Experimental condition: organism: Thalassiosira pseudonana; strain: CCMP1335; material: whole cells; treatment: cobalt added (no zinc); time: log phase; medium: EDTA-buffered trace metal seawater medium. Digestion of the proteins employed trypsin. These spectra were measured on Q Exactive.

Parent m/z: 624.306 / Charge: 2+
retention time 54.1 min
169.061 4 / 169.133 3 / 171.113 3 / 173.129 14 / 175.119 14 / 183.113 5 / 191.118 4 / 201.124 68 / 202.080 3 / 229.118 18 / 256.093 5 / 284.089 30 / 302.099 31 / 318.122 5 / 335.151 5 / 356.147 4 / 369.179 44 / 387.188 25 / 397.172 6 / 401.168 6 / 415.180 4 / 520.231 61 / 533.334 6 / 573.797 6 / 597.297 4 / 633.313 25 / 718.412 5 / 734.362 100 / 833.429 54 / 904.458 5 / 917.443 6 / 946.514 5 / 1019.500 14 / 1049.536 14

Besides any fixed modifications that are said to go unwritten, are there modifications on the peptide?
Affirmative: carbamidomethylation on C10.

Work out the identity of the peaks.
y1 175.119
y2 335.151
y4 520.231
y5 633.313
y6 734.362
y7 833.429
y8 946.514
b3 302.099
b4 415.180
y2-NH3 318.122
b2-H2O 169.061
b3-H2O 284.089
b4-H2O 397.172
a4 387.188
IG internal 171.113
VT-CO internal 173.129
VT-H2O internal 183.113
VT internal 201.124
DI internal 229.118

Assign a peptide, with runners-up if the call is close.
EGDIVTIGQC(cam)R
Estimated probability: 99%
Could also be: none found

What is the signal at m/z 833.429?
The m/z 833.429 peak is y7, meaning the last 7 residues (VTIGQCR), charge 1+.

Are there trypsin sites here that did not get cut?
Count: 0.

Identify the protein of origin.
RS11, ribosomal protein 11 40S small ribosomal subunit (RS11, B8C1P3, Thalassiosira pseudonana), residues 127 to 137; number of other genes with the same peptide: 1.